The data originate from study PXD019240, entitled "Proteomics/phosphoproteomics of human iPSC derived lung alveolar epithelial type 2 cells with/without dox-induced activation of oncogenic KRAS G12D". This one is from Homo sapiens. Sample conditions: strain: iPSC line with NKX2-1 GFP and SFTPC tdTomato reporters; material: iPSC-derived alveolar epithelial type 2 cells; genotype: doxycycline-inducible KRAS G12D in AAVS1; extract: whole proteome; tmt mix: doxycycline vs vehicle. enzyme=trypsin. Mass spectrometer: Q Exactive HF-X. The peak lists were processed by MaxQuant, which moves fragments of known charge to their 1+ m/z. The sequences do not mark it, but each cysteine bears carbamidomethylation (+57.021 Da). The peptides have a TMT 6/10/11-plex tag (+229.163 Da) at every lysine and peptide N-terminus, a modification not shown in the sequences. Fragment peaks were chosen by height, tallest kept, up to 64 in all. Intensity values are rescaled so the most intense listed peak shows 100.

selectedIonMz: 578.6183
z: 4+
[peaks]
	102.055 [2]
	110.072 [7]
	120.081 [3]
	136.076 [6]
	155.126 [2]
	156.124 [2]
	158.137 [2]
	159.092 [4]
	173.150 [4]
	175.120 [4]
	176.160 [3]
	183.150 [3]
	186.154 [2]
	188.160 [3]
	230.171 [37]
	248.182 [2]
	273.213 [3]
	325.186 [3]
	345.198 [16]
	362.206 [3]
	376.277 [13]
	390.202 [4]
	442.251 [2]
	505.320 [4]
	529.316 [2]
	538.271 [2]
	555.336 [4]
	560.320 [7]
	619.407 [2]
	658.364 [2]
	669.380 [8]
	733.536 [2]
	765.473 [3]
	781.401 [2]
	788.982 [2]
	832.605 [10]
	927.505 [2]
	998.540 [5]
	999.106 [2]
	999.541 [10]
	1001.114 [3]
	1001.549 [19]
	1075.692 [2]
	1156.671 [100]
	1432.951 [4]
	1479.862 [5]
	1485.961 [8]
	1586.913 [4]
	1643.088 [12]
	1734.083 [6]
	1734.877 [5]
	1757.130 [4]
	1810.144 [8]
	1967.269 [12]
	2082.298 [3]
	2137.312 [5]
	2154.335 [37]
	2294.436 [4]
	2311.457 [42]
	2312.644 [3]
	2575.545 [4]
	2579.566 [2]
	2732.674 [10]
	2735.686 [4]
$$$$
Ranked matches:
#1 DPLNPIKQDVKK | very strong, 99%
Modifications: only the fixed ones | Theoretical neutral mass: 2310.4446 Da | Bond coverage: 9 of 11 | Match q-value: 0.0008 | Protein's organism: Homo sapiens | Neutral mass: 2310.444 Da
Fragment matches:
ion	m/z
precursor	2311.457
intact tag	230.171
b1	345.198
y1	376.277
y11	1967.269
y8	1643.088
y3	832.605
b4	669.380
b9	1479.862
y9	1757.130
b3	555.336
y6	1432.951
b2	442.251
y5	1075.692
y2	733.536